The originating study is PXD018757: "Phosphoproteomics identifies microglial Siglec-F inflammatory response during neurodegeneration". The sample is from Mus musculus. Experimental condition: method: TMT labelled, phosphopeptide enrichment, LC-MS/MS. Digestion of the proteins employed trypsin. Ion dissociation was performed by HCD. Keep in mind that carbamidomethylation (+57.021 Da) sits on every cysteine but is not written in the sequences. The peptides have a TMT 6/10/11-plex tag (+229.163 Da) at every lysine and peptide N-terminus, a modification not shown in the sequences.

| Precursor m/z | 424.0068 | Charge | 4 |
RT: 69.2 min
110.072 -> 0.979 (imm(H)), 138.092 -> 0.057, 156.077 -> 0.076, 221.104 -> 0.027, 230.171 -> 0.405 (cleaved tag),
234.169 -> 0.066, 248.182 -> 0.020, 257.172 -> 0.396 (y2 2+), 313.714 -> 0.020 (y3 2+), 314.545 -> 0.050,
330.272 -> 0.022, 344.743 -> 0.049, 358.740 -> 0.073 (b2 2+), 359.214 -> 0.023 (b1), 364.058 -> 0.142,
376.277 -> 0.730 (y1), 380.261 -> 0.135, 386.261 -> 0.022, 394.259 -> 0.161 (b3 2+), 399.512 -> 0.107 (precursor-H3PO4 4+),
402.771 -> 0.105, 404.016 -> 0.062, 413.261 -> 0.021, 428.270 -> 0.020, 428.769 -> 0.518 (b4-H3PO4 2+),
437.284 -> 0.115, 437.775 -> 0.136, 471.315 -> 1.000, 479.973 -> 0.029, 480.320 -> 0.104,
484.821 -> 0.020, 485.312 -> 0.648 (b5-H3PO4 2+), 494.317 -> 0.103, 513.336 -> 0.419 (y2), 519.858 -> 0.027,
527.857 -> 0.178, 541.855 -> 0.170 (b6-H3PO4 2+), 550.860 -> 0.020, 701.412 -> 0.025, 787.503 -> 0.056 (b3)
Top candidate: EKAS[Phospho]ILHK
Conf.: 98%
Runners-up: n/a
Chemical formula: C65[13C]12H133N15[15N]3O21P; Error: +2.2 ppm; Bonds covered: 6 of 7; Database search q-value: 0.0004; Order not fixed by the main ion series: S4-I5